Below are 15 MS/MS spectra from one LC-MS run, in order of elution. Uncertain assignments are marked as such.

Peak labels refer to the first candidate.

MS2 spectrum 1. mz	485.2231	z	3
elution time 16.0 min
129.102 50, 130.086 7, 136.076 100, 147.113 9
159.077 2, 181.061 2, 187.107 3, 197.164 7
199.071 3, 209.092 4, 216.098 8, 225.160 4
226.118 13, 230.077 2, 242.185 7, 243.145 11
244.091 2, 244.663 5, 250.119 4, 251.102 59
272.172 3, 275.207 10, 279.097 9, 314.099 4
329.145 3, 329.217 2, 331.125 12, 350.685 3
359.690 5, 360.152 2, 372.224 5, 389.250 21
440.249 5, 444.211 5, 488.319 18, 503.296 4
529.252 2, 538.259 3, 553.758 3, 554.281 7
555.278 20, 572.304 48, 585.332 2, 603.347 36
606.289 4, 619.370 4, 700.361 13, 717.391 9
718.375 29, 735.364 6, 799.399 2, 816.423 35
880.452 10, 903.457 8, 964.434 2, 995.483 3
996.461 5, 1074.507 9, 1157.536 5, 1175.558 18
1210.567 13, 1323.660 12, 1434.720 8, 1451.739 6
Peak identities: 129.102: y1-H2O, 130.086: y1-NH3, 136.076: imm(Y), 147.113: y1, 159.077: int. TG, 216.098: int. EN-CO, 243.145: int. NK, 244.091: int. EN, 251.102: a2, 275.207: y2, 279.097: b2, 331.125: int. SEN, 360.152: int. TGNS, 372.224: y3-NH3, 389.250: y3, 503.296: y4, 529.252: y10-NH3(2+), 799.399: y7-NH3, 816.423: y7, 903.457: y8, 1074.507: y10, 1157.536: y11-H2O, 1175.558: y11
ID: N(+0.98)YTGNSPSENNKK [strong]

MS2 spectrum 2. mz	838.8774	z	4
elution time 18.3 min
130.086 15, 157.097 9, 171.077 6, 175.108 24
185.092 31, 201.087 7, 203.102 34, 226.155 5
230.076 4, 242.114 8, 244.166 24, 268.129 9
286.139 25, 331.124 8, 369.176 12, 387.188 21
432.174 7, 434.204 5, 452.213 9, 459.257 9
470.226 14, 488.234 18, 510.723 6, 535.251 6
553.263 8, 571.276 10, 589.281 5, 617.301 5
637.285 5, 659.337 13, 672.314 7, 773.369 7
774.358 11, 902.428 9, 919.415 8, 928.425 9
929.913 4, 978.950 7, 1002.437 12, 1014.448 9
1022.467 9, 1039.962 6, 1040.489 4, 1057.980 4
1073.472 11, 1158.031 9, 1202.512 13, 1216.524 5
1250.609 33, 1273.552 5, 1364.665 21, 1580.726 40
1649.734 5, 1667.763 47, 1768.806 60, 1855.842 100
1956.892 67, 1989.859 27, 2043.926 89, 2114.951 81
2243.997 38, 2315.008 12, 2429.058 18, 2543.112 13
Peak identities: 130.086: y1-NH3, 175.108: a2, 185.092: b2-H2O, 201.087: int. AE, 203.102: b2, 226.155: y2-H2O, 230.076: int. ND, 244.166: y2, 286.139: b3-H2O, 331.124: int. TND, 387.188: b4-H2O, 432.174: int. TTND, 459.257: y4, 488.234: b5-H2O, 571.276: y5-NH3, 589.281: b6-H2O, 617.301: y11-NH3(2+), 659.337: y6, 774.358: y7, 919.415: y17-H2O(2+), 928.425: y17(2+), 978.950: y18(2+), 1022.467: y19(2+), 1057.980: y20(2+), 1158.031: y22(2+), 1250.609: y11, 1364.665: y12, 1580.726: y14, 1649.734: y15-H2O, 1667.763: y15, 1768.806: y16, 1855.842: y17, 1956.892: y18, 2043.926: y19, 2114.951: y20, 2243.997: y21
ID: TTTTTTTTNDAEASTSTSSENPNHKN(+0.98)AETNPK [strong]

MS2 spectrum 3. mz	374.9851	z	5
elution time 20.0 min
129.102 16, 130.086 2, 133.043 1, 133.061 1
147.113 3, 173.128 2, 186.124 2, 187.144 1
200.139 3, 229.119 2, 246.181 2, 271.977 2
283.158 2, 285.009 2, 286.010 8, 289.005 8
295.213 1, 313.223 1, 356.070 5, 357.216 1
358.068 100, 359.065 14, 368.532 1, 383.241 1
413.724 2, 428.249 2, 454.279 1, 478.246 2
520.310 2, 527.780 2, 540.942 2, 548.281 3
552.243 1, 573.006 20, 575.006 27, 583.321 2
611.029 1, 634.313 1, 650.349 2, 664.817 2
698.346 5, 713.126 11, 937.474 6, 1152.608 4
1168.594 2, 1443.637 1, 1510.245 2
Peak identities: 129.102: y1-H2O, 130.086: y1-NH3, 133.043: imm(C(cam)), 147.113: y1, 200.139: b2, 246.181: y2, 283.158: y5-H2O(2+), 295.213: b3-H2O, 313.223: b3, 383.241: y3, 413.724: y7(2+), 428.249: b4, 454.279: y4, 478.246: y8(2+), 527.780: y9(2+), 583.321: y5, 664.817: y11(2+), 698.346: y6, 937.474: y8-H2O, 1168.594: y10
ID: AKIN(+0.98)DC(+57.02)NVEKDEAHVK [strong]

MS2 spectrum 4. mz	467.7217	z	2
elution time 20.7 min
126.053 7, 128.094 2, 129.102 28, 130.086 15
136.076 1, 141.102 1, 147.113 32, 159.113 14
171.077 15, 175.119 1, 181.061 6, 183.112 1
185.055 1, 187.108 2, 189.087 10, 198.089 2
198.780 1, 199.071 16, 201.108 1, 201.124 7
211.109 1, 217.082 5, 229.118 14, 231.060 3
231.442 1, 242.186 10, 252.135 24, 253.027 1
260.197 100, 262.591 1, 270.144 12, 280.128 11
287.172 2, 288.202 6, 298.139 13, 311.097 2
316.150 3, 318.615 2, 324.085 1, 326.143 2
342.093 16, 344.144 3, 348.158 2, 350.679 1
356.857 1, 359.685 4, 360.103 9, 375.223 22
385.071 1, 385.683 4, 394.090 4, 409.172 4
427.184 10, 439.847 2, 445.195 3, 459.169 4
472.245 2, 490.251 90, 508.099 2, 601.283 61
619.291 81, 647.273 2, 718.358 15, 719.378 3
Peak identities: 129.102: y1-H2O, 130.086: y1-NH3, 147.113: y1, 159.113: int. SV-CO, 187.108: int. SV, 189.087: a2, 199.071: b2-H2O, 201.124: int. VE-CO, 211.109: int. VE-H2O, 217.082: b2, 229.118: int. VE, 231.060: int. N(+0.98)D, 242.186: y2-H2O, 260.197: y2, 298.139: b3-H2O, 316.150: b3, 342.093: int. EN(+0.98)D-H2O, 344.144: int. VEN(+0.98), 350.679: y6-H2O(2+), 359.685: y6(2+), 360.103: int. EN(+0.98)D, 375.223: y3, 427.184: b4-H2O, 445.195: b4, 459.169: int. VEN(+0.98)D, 472.245: y4-H2O, 490.251: y4, 601.283: y5-H2O, 619.291: y5, 718.358: y6
ID: ESVEN(+0.98)DIK [very strong]

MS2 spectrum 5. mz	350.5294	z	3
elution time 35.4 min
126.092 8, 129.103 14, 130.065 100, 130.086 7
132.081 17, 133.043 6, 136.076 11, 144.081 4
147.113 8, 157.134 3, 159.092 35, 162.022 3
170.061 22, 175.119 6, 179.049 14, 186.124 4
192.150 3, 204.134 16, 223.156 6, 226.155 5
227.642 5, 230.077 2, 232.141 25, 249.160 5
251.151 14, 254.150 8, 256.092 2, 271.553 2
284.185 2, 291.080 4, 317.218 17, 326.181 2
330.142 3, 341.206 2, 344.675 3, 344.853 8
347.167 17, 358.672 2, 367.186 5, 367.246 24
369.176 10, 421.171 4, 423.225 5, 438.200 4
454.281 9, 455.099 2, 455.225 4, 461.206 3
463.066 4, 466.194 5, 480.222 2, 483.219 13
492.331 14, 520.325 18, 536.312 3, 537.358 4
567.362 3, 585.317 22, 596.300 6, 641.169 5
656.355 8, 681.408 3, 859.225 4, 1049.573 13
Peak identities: 129.103: y1-H2O, 130.086: y1-NH3, 147.113: y1, 186.124: y2-H2O, 204.134: y2, 226.155: a2, 227.642: y4(2+), 254.150: b2, 284.185: y5(2+), 317.218: y3, 341.206: y6(2+), 344.853: precursor-NH3(3+), 358.672: b6-NH3(2+), 367.186: b6(2+), 369.176: b3, 454.281: y4, 455.225: a4, 466.194: b4-NH3, 480.222: int. DNLH, 483.219: b4, 567.362: y5, 596.300: b5, 681.408: y6, 1049.573: precursor
ID: (+26.02)-LNDNLHLGK [strong]

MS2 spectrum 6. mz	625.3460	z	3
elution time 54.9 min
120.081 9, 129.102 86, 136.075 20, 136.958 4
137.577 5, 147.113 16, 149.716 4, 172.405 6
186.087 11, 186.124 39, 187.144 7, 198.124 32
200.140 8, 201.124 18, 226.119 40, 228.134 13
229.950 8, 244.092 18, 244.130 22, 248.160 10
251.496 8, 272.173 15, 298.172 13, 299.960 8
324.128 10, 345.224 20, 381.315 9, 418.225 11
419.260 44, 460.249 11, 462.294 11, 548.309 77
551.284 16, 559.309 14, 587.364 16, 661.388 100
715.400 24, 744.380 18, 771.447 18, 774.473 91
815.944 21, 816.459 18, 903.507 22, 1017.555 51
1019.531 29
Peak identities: 129.102: y1-H2O, 147.113: y1, 186.087: int. AN, 200.140: int. NI-CO, 226.119: b2-H2O, 228.134: int. NI, 244.092: int. NE, 244.130: b2, 419.260: y4, 548.309: y5, 559.309: b5, 661.388: y6, 744.380: b7, 774.473: y7, 815.944: y15(2+), 903.507: y8, 1017.555: y9
ID: N(+0.98)KTTIANINELIEGSKK [strong]

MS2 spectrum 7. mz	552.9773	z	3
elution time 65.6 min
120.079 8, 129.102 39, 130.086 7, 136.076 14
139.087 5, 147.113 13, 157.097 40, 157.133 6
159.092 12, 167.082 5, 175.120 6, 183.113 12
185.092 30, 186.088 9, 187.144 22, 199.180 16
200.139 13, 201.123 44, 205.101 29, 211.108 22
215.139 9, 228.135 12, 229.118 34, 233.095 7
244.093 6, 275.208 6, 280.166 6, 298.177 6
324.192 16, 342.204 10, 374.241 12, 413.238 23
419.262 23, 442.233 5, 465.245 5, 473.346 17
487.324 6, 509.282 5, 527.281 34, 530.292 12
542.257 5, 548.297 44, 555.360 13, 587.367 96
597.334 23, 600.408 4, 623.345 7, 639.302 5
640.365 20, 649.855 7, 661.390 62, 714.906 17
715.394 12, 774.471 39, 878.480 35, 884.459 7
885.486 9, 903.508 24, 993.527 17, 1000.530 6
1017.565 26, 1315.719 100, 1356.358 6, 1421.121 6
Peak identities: 129.102: y1-H2O, 130.086: y1-NH3, 147.113: y1, 186.088: int. AN, 187.144: int. TI-CO, 200.139: int. NI-CO, 201.123: a2, 211.108: b2-H2O, 215.139: int. TI, 228.135: int. NI, 229.118: b2, 244.093: int. NE, 275.208: y2, 324.192: b3-H2O, 342.204: b3, 413.238: b4, 419.262: y4, 509.282: y9(2+), 527.281: b5, 530.292: y5-H2O, 623.345: b6-NH3, 640.365: b6, 649.855: y12-NH3(2+), 661.390: y6, 714.906: y13(2+), 774.471: y7, 903.508: y8, 1000.530: y9-NH3, 1017.565: y9, 1315.719: y12
ID: (+26.02)-TTIANINELIEGSKK [strong]

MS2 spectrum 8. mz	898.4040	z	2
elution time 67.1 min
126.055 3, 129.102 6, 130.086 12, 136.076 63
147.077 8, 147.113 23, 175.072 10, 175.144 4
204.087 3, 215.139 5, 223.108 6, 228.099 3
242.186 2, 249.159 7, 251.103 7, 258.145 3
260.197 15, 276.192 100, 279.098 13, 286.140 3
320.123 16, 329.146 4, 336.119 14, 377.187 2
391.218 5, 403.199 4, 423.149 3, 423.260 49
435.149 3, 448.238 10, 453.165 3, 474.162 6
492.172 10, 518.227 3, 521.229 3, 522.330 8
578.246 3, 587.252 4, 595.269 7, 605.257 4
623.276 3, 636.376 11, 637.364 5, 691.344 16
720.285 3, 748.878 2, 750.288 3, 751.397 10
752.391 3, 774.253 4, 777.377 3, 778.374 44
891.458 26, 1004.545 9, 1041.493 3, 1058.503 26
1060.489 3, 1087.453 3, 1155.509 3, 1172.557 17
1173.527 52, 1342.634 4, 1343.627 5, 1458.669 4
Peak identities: 129.102: y1-H2O, 130.086: y1-NH3, 136.076: imm(Y), 147.077: a2, 147.113: y1, 175.072: b2, 223.108: int. SY-CO, 242.186: y2-H2O, 251.103: int. SY, 260.197: y2, 279.098: int. YD, 286.140: int. DGL, 320.123: b3-H2O, 329.146: int. DNV, 336.119: int. YDG, 423.260: y3, 435.149: b4-H2O, 453.165: b4, 492.172: b5-H2O, 522.330: y4, 595.269: a6, 605.257: b6-H2O, 623.276: b6, 636.376: y5, 720.285: b7-NH3, 751.397: y6, 1058.503: y8, 1155.509: y9-NH3, 1172.557: y9, 1342.634: y11, 1343.627: y11 isotope
ID: SSYDGLNC(+57.02)FDNVYIK picked at isotope +1 [moderate] or SSYDGLN(+0.98)C(+57.02)FDNVYIK [very weak]
A deamidated peptide is hard to tell from a heavier isotope of the unmodified one.

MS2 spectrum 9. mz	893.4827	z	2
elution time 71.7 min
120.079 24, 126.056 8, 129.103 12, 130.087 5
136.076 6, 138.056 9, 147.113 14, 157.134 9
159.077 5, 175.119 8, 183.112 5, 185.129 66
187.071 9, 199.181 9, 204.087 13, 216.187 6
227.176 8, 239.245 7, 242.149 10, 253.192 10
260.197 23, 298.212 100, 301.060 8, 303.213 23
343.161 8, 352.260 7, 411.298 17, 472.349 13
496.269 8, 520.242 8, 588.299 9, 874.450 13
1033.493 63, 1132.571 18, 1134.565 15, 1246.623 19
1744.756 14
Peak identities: 129.103: y1-H2O, 130.087: y1-NH3, 147.113: y1, 157.134: a2, 185.129: b2, 199.181: int. LL-CO, 227.176: int. LL, 242.149: int. LQ, 260.197: y2, 298.212: b3, 343.161: int. NDL, 411.298: b4, 472.349: y4, 1033.493: y9, 1132.571: y10, 1246.623: y11
ID: ALLLQNVC(+57.02)GDNDLVIK picked at isotope +1 [very strong]

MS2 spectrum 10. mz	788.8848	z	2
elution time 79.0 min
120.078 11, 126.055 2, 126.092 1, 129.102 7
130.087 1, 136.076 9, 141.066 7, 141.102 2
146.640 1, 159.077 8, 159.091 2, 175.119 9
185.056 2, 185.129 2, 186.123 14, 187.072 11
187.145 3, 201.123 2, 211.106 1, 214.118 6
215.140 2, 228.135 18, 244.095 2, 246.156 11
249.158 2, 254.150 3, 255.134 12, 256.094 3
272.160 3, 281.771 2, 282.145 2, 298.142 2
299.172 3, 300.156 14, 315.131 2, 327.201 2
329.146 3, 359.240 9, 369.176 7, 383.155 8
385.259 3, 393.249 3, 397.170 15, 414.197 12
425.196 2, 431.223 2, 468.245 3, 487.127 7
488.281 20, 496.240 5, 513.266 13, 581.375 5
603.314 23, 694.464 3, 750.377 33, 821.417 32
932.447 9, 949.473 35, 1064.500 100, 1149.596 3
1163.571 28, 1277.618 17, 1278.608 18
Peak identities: 120.078: imm(F), 159.077: a2, 175.119: y1, 185.129: int. AI, 186.123: int. NV-CO, 187.072: b2, 214.118: int. NV, 228.135: int. IN, 244.095: int. DQ, 246.156: y2, 272.160: a3, 282.145: b3-H2O, 299.172: int. AIN, 300.156: b3, 315.131: int. DQA, 327.201: int. INV, 329.146: int. NVD, 359.240: y3, 397.170: b4-NH3, 414.197: b4, 488.281: y4, 496.240: b5-NH3, 513.266: b5, 603.314: y5, 750.377: y6, 821.417: y7, 932.447: y8-NH3, 949.473: y8, 1064.500: y9, 1163.571: y10, 1277.618: y11
ID: N(+0.98)AINVDQAFDEIAR [strong]

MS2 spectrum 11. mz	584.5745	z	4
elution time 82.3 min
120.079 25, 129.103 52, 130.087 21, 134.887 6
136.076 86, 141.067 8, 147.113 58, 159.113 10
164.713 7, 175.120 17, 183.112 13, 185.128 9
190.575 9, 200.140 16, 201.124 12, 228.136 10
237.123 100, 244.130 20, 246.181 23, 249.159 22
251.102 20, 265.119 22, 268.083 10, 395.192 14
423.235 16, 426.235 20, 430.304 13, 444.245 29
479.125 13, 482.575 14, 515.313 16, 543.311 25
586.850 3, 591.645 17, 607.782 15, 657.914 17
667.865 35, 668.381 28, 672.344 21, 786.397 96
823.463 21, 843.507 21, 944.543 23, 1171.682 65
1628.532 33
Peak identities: 129.103: y1-H2O, 130.087: y1-NH3, 136.076: imm(Y), 147.113: y1, 183.112: int. IS-H2O, 185.128: int. LA, 200.140: int. NL-CO, 201.124: int. IS, 228.136: int. NL, 237.123: int. TY-CO, 244.130: b2, 246.181: y2, 265.119: int. TY, 426.235: b4-H2O, 430.304: y4, 444.245: b4, 543.311: b5, 667.865: y11(2+), 672.344: b6, 786.397: b7, 823.463: y14-NH3(2+), 843.507: y7, 944.543: y8, 1171.682: y10
ID: KDISVENLTYLNTYHLAIVK picked at isotope +1 [very strong]

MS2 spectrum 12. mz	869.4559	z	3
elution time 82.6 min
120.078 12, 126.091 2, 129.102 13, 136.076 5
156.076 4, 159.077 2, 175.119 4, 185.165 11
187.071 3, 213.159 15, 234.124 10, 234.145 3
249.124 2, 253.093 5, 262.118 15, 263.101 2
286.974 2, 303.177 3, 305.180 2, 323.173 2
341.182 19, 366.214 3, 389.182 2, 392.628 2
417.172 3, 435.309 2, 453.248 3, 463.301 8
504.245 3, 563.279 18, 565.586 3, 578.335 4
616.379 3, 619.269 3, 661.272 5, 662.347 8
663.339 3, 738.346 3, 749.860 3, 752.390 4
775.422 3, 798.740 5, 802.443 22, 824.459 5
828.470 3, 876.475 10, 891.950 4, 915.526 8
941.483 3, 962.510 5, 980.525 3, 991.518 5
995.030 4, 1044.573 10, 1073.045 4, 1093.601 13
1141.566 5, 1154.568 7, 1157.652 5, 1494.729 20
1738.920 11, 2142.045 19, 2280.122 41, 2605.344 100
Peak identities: 120.078: imm(F), 129.102: y1-H2O, 136.076: imm(Y), 185.165: a2, 213.159: b2, 234.145: y2, 305.180: y3, 341.182: int. PDK, 435.309: a4, 463.301: b4, 504.245: int. PDKY, 563.279: y6, 578.335: b5, 619.269: int. PDKYD, 662.347: y7, 775.422: y8, 824.459: b7, 876.475: y9, 980.525: b9-H2O, 991.518: y10, 1093.601: b10-H2O, 1154.568: y11, 1494.729: y14, 2280.122: y21, 2605.344: precursor
ID: VLIHDFVSSLPDKYDTLVGSNASK picked at isotope +1 [very strong]

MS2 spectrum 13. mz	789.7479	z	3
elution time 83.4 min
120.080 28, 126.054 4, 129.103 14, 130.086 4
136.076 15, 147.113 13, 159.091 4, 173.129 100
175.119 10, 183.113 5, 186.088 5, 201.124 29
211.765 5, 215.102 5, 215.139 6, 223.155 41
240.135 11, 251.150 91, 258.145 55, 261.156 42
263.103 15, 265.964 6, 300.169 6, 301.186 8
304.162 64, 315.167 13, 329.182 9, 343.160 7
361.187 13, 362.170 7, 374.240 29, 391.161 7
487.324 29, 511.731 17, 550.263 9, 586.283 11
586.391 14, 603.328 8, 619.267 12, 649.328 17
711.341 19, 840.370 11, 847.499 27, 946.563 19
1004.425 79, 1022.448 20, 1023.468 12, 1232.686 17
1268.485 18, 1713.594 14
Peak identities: 120.080: imm(F), 129.103: y1-H2O, 130.086: y1-NH3, 147.113: y1, 173.129: int. SL-CO, 183.113: int. SL-H2O, 186.088: int. AN, 201.124: int. SL, 215.102: int. DV, 223.155: a2, 251.150: b2, 261.156: y2, 315.167: int. NSL, 361.187: int. VNF, 374.240: y3, 487.324: y4, 511.731: b10(2+), 550.263: b5, 586.391: y5, 649.328: b6, 711.341: b14(2+), 847.499: y7, 946.563: y8, 1022.448: b10, 1232.686: y11
ID: HLPSDVN(+0.98)GNSLANTVNFVILNK [moderate] or HLPSDVNGN(+0.98)SLANTVNFVILNK [very weak]

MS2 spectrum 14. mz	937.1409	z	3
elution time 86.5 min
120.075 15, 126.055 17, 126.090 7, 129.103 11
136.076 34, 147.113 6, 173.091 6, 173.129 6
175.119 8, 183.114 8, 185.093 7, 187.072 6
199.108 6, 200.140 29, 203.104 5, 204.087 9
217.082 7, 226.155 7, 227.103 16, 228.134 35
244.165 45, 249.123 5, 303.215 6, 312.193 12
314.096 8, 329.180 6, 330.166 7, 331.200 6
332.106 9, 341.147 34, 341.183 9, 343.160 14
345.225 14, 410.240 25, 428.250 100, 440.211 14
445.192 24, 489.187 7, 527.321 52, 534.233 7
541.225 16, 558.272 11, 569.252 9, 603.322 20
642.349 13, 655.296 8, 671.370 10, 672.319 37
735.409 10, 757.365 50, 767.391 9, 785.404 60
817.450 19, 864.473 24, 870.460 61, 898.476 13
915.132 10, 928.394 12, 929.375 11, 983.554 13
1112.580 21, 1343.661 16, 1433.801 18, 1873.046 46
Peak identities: 129.103: y1-H2O, 147.113: y1, 185.093: int. PS, 199.108: int. PE-CO, 200.140: a2, 217.082: int. SE, 226.155: y2-H2O, 227.103: int. PE, 228.134: b2, 244.165: y2, 314.096: int. DSE-H2O, 330.166: int. SEI, 331.200: y3, 332.106: int. DSE, 341.147: int. PEN, 343.160: b3, 410.240: y4-H2O, 428.250: y4, 440.211: int. PENV, 445.192: int. IDSE, 527.321: y5, 541.225: b5-H2O, 642.349: y6, 655.296: b6-NH3, 672.319: b6, 757.365: y7, 767.391: b7-H2O, 785.404: b7, 870.460: y8, 898.476: b8, 983.554: y9, 1112.580: y10
ID: NIDSEIILPENVETEEIIDDVPSPK picked at isotope +1 [very strong]

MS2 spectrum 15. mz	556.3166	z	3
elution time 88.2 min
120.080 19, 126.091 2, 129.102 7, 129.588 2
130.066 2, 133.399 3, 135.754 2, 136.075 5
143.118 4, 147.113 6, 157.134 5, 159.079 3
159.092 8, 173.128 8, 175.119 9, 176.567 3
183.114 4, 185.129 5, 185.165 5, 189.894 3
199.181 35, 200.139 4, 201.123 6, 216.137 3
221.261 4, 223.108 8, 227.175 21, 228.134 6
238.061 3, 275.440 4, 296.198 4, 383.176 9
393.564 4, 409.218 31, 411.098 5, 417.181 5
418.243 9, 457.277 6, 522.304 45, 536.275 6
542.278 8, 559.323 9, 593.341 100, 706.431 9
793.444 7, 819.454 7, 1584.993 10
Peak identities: 120.080: imm(F), 157.134: int. IA-CO, 173.128: int. SI-CO, 175.119: y1, 183.114: int. SI-H2O, 185.129: int. IA, 199.181: a2, 201.123: int. SI, 227.175: b2, 228.134: int. GLG, 409.218: y3, 522.304: y4, 559.323: b6, 593.341: y5, 706.431: y6
ID: IIAGFGLGGSSIALFSR picked at isotope +1 [very strong]

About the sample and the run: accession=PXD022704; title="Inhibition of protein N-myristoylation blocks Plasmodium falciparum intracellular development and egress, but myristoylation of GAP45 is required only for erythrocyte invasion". Derived from Plasmodium falciparum 3D7. The sample: strain: 3D7; material: schizont-stage parasites (saponin-lysed infected erythrocytes); treatment: vehicle (DMSO); time: 11 hours labelling, 34 to 45 hours post-invasion; medium: RPMI 1640 with Albumax II; extract: YnMyr-labelled proteins, neutravidin enriched. Proteolytic enzyme: trypsin. Run on Q Exactive.